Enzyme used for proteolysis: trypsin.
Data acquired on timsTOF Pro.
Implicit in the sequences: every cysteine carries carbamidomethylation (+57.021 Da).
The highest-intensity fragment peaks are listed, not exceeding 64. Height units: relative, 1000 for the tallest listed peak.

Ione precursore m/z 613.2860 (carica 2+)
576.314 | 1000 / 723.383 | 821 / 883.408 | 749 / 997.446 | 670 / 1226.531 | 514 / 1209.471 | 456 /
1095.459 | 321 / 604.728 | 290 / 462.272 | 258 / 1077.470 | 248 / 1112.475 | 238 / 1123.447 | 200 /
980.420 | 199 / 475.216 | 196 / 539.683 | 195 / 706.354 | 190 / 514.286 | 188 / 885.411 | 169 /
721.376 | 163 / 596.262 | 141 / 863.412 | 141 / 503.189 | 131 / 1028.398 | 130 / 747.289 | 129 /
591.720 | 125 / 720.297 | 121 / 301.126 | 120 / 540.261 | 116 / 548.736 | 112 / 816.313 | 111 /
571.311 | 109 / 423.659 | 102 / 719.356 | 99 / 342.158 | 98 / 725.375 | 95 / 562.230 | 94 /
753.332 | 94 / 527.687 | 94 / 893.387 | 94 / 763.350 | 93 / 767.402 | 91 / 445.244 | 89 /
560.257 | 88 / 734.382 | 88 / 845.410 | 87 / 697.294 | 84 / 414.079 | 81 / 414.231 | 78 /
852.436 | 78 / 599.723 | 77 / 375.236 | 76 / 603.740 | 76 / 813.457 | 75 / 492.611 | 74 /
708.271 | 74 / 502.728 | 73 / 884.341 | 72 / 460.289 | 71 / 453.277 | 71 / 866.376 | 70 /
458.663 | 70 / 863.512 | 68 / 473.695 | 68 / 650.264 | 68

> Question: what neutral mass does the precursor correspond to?
1224.557 Da = 2 × (m/z − 1.00728).

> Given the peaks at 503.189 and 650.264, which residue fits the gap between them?
Measured gap 147.075 versus residue mass 147.068: a match to phenylalanine (F).

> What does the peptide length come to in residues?
Number of residues: 10.

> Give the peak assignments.
576.314: y5, 723.383: y6, 883.408: y7, 997.446: y8, 1095.459: y9-NH3, 462.272: y4, 1112.475: y9, 980.420: y8-NH3, 706.354: y6-NH3, 503.189: b4, 747.289: b6-NH3, 445.244: y4-NH3, 375.236: y3, 866.376: y7-NH3, 650.264: b5

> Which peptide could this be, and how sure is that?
{"LDNCFNSLSR": 0.99}

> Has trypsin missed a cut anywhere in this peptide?
No missed sites.

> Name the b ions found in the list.
b4 and b5.

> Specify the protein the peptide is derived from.
Acetylglutamate kinase (argB, A0A1M5MF73), residues 224 to 233.